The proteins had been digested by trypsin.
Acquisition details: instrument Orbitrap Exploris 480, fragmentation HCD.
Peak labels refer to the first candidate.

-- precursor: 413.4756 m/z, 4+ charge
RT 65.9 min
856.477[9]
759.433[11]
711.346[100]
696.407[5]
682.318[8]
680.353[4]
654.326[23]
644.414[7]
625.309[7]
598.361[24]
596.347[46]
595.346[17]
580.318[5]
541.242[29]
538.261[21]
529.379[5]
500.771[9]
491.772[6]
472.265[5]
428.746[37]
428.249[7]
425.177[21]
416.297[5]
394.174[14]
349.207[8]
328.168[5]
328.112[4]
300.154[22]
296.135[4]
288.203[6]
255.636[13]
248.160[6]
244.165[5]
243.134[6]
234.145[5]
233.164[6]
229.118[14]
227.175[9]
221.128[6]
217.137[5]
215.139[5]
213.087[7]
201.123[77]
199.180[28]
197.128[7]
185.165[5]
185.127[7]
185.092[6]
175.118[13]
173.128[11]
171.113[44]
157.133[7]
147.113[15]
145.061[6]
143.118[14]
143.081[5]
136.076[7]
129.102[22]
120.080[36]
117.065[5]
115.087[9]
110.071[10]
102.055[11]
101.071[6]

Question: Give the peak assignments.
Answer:
m/z 428.75: y7++
m/z 425.18: b4+
m/z 538.26: b5+
m/z 175.12: y1+
m/z 759.43: y6+
m/z 102.06: imm(E)
m/z 110.07: imm(H)
m/z 856.48: y7+
m/z 500.77: y9++
m/z 644.41: y5+
m/z 288.20: y2+
m/z 491.77: y9-H2O++
m/z 472.27: y8++
m/z 416.30: y3+
m/z 529.38: y4+
m/z 296.14: b3+

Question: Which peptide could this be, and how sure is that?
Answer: SAHEILGSPDDLKLR, 99%